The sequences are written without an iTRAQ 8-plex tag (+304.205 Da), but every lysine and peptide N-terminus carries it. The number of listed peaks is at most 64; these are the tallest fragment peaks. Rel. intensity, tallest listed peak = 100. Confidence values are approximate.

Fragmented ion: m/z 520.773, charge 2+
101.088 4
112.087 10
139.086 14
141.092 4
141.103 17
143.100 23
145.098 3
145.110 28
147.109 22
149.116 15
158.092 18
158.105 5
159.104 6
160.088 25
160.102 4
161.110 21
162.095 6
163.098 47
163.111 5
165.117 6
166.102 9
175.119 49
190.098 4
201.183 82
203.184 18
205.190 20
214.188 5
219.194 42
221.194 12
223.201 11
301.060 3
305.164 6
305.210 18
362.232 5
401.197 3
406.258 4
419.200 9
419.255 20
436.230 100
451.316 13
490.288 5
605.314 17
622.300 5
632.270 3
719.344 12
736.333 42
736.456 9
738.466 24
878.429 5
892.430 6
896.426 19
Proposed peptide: NADGGFR
Confidence: 0.80
Fragment annotation: 175.12 (y1), 436.23 (y4), 622.30 (y6), 419.26 (b1), 490.29 (b2), 605.31 (b3), 158.09 (y1-17), 305.16 (y2-17), 419.20 (y4-17), 112.09 (immonium R-17), 305.21 (cleaved tag)

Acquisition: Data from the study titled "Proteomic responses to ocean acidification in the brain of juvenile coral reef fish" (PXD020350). Source organism: Acanthochromis polyacanthus. Sample details: material: whole brain; time: juvenile, 5 weeks old; extract: protein, tryptic peptides, SCX fractionated; mixed channels: control and elevated CO2 (short-term, long-term, inter-generational) for sensitive and tolerant parental phenotypes. The sample was digested using trypsin. Spectra were acquired on Q Exactive HF.